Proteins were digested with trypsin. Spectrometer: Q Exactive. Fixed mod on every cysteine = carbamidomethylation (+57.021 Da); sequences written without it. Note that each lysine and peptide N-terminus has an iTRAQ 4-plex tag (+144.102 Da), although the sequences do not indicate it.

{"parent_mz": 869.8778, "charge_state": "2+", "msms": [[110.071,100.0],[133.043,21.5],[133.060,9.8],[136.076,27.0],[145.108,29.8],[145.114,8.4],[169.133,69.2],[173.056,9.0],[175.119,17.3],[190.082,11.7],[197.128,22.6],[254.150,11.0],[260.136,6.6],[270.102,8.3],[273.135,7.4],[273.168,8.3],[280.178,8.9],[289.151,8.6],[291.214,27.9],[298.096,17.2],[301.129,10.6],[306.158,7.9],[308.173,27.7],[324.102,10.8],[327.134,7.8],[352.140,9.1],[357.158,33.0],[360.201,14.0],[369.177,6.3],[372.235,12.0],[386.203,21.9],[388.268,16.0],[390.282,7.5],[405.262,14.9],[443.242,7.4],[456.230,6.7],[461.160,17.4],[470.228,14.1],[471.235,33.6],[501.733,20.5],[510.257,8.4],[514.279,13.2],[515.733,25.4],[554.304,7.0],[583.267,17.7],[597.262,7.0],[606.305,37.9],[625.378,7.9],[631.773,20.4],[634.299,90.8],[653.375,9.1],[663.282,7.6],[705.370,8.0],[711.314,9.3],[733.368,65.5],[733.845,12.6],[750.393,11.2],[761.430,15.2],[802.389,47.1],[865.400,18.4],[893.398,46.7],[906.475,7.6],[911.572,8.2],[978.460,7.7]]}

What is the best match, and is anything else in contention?
#1 YYYVCHYCPVGN | 0.99

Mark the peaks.
y1+	133.060
y2+	190.082
y3+	289.151
y4+	386.203
b1+	308.173
b2+	471.235
b3+	634.299
b4+	733.368
b5+	893.398
b6++	515.733
b7++	597.262
y2-NH3+	173.056
y4-NH3+	369.177
a1+	280.178
a2+	443.242
a3+	606.305
a4+	705.370
a5+	865.400
internal PV-CO	169.133
internal PV	197.128
internal PVG	254.150
internal CH-CO	270.102
internal HY-CO	273.135
internal CH	298.096
internal HY	301.129
internal YC	324.102
internal YY	327.134
internal CPV	357.158
internal CHY	461.160
H immonium	110.071
C(cam) immonium	133.043
Y immonium	136.076
intact tag	145.108